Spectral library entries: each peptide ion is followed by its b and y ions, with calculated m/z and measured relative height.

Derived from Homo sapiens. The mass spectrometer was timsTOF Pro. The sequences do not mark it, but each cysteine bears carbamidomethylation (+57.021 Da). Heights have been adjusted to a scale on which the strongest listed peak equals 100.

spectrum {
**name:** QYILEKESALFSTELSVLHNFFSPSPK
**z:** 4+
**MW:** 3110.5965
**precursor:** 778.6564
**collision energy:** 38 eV
# mass/charge | Rel. Int. | Ion
515.282 | 100 | y5
801.420 | 68 | y14^2
530.764 | 66 | y9^2
991.509 | 55 | b8
587.306 | 54 | y10^2
428.250 | 53 | y4
1062.547 | 49 | b9
1175.631 | 49 | b10
680.356 | 49 | y12^2
970.007 | 44 | b17^2
736.898 | 43 | y13^2
1060.521 | 43 | y9
968.994 | 38 | y17^2
851.944 | 37 | y15^2
244.166 | 34 | y2
647.340 | 32 | b5
895.460 | 29 | y16^2
405.213 | 24 | b3
923.462 | 19 | y8
1359.706 | 10 | y12
820.414 | 6 | b14^2
1173.605 | 5 | y10
}

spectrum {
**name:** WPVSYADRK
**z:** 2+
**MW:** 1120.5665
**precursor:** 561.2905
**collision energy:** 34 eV
# mass/charge | Rel. Int. | Ion
652.341 | 100 | y5
838.442 | 56 | y7
284.139 | 52 | b2
489.278 | 40 | y4
633.303 | 32 | b5
819.367 | 30 | b7
303.214 | 21 | y2
}

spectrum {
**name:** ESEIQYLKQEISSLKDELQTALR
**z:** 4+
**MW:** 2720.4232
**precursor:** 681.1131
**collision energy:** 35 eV
# mass/charge | Rel. Int. | Ion
537.301 | 100 | y9^2
593.843 | 78 | y10^2
930.015 | 74 | y16^2
459.209 | 61 | b4
986.557 | 53 | y17^2
637.359 | 53 | y11^2
680.875 | 51 | y12^2
588.346 | 50 | y5
346.124 | 49 | b3
1068.089 | 41 | y18^2
945.500 | 38 | y8
865.968 | 35 | y15^2
1073.595 | 34 | y9
460.288 | 33 | y4
830.473 | 24 | y7
737.417 | 22 | y13^2
701.430 | 17 | y6
946.486 | 14 | b16^2
}

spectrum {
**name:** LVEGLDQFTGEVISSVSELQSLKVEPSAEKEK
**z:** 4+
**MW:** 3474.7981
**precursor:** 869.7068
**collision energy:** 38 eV
# mass/charge | Rel. Int. | Ion
994.531 | 100 | y18^2
394.711 | 85 | y7^2
512.308 | 78 | b5
1094.589 | 75 | y20^2
342.202 | 74 | b3
901.481 | 72 | y16^2
902.462 | 68 | b8
1060.531 | 64 | b10
755.393 | 60 | b7
399.224 | 55 | b4
404.250 | 55 | y3
627.335 | 52 | b6
572.814 | 51 | y10^2
857.965 | 49 | y15^2
951.015 | 49 | y17^2
1003.509 | 49 | b9
1287.679 | 47 | y24^2
736.901 | 46 | y13^2
1038.047 | 45 | y19^2
1208.645 | 43 | y22^2
672.872 | 41 | y12^2
1144.621 | 41 | y10
1288.642 | 41 | b12
793.443 | 39 | y14^2
1237.155 | 36 | y23^2
1189.573 | 34 | b11
1144.123 | 32 | y21^2
1257.705 | 23 | y11
788.415 | 23 | y7
1016.526 | 23 | y9
629.356 | 18 | y11^2
917.457 | 18 | y8
}

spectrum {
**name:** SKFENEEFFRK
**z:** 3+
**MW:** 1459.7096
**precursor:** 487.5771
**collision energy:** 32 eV
# mass/charge | Rel. Int. | Ion
597.351 | 100 | y4
726.393 | 96 | y5
855.436 | 96 | y6
492.245 | 62 | b4
363.203 | 61 | b3
969.479 | 53 | y7
579.759 | 10 | b9^2
}

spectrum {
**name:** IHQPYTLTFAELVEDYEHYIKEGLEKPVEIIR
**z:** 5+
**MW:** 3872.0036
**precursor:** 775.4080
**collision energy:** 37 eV
# mass/charge | Rel. Int. | Ion
577.351 | 100 | y10^2
983.588 | 93 | y8
726.451 | 92 | y6
379.209 | 76 | b3
477.756 | 75 | b8^2
586.809 | 75 | b10^2
1230.145 | 69 | y20^2
530.330 | 65 | y4
1282.737 | 56 | y11
639.325 | 54 | b5
1301.652 | 46 | b11
740.373 | 37 | b6
954.504 | 36 | b8
1172.610 | 32 | b10
853.457 | 19 | b7
1101.573 | 16 | b9
854.546 | 8 | y7
}

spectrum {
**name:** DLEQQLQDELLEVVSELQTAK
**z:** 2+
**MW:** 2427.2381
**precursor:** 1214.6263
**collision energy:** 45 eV
# mass/charge | Rel. Int. | Ion
776.415 | 100 | y7
727.362 | 82 | b6
486.219 | 74 | b4
560.340 | 71 | y5
1329.762 | 67 | y12
1212.574 | 51 | b10
1103.594 | 50 | y10
1573.832 | 50 | y14
974.552 | 48 | y9
447.256 | 43 | y4
1216.678 | 40 | y11
855.421 | 40 | b7
875.483 | 39 | y8
614.278 | 38 | b5
1099.490 | 38 | b9
319.198 | 37 | y3
689.383 | 35 | y6
970.448 | 33 | b8
1701.891 | 31 | y15
1325.658 | 22 | b11
1553.769 | 7 | b13
}

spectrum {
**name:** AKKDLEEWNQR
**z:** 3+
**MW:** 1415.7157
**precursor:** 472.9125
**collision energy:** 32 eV
# mass/charge | Rel. Int. | Ion
417.220 | 100 | y3
732.342 | 75 | y5
861.385 | 75 | y6
556.345 | 65 | b5
603.300 | 58 | y4
}

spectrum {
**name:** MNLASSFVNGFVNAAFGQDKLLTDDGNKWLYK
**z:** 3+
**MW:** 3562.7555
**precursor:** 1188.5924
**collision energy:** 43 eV
# mass/charge | Rel. Int. | Ion
908.499 | 100 | y7
1524.267 | 92 | y27^2
359.175 | 66 | b3
850.413 | 34 | b8
1523.731 | 26 | b15
964.456 | 15 | b9
}